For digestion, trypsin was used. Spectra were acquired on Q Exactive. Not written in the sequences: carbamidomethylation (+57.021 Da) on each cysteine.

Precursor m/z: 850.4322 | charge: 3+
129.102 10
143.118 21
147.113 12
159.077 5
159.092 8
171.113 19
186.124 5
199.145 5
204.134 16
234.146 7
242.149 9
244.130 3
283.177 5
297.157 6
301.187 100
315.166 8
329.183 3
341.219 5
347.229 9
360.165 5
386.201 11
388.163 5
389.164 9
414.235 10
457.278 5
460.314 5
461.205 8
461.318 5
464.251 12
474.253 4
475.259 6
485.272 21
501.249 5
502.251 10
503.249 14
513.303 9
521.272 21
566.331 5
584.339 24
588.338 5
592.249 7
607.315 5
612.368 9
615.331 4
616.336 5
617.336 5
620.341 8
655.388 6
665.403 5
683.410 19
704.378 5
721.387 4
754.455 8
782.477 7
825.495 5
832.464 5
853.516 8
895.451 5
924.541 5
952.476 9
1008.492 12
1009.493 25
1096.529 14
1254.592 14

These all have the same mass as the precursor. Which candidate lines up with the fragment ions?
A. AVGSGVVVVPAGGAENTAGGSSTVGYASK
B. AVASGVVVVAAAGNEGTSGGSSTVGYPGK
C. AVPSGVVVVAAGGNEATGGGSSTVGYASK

Candidate B, AVASGVVVVAAAGNEGTSGGSSTVGYPGK. Series b and y, matched ions: 4 for A, 22 for B and 3 for C.

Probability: 0.99
Fragment annotation:
  147.11 y(1)
  204.13 y(2)
  301.19 y(3)
  464.25 y(4)
  521.27 y(5)
  620.34 y(6)
  721.39 y(7)
  895.45 y(9)
  952.48 y(10)
  1009.49 y(11)
  1096.53 y(12)
  1254.59 y(14)
  171.11 b(2)
  242.15 b(3)
  329.18 b(4)
  386.20 b(5)
  485.27 b(6)
  584.34 b(7)
  683.41 b(8)
  782.48 b(9)
  853.52 b(10)
  924.54 b(11)
  129.10 y(1)-H2O
  186.12 y(2)-H2O
  283.18 y(3)-H2O
  566.33 b(7)-H2O
  665.40 b(8)-H2O
  143.12 a(2)
  457.28 a(6)
  159.08 AS internal
  199.15 VV internal
  244.13 SGV internal
  315.17 VASG internal
  341.22 VVAA internal